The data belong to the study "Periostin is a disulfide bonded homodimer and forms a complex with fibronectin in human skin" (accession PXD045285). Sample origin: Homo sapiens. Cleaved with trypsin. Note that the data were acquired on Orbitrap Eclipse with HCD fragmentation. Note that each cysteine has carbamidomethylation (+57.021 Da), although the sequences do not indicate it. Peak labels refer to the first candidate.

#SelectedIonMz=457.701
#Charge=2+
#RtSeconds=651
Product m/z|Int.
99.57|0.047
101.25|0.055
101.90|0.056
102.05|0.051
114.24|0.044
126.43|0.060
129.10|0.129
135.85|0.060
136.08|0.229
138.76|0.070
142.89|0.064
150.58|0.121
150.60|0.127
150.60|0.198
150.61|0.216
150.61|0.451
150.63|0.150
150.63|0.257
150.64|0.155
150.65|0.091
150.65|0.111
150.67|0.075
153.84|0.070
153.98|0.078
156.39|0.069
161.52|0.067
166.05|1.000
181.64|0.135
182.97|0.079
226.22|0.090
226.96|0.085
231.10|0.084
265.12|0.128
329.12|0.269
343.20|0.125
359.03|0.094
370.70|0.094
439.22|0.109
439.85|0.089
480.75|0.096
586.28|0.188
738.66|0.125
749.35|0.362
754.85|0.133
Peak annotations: 102.05: y1-CH4SO, 136.08: imm. Y, 166.05: y1, 265.12: y2-CH4SO, 329.12: y2, 343.20: b3, 586.28: b6, 749.35: b7
Plausible peptides:
1. KDVDGAYM(+15.99) (35%)